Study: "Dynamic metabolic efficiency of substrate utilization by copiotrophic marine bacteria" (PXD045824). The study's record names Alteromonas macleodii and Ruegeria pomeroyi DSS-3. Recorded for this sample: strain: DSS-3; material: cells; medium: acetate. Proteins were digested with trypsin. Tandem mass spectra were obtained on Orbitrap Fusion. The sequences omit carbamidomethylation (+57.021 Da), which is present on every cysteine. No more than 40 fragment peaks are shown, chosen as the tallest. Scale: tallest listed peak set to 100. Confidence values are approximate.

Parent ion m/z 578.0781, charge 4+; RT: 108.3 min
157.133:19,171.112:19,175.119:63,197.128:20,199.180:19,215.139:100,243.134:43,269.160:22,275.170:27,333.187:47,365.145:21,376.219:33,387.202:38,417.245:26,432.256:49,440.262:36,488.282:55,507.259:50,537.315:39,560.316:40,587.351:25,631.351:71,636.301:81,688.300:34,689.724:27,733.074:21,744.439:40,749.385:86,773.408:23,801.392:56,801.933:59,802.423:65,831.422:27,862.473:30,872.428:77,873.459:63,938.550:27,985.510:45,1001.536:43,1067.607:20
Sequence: LEQLNRLEALKQELAQVSAR
Estimated probability: 90%
Molecular formula: C99H173N31O32
Monoisotopic mass: 2308.2863 Da
Intensity explained: 31%
Backbone bonds with an ion: 8 of 19
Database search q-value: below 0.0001
Organism: Ruegeria pomeroyi
What each peak is:
y1: 175.119
y3: 333.187
y4: 432.256
y5: 560.316
y6: 631.351
y7: 744.439
y9: 1001.536
y18 3+: 689.724
b2: 243.134
a2: 215.139
Looks chimeric with: MGLDRDIALLEMTGAK [z=3] - y3 275.170, y4 376.219, y5 507.259, y6 636.301, y7 749.385, b7 801.392, y8 862.473, b8 872.428, b9 985.510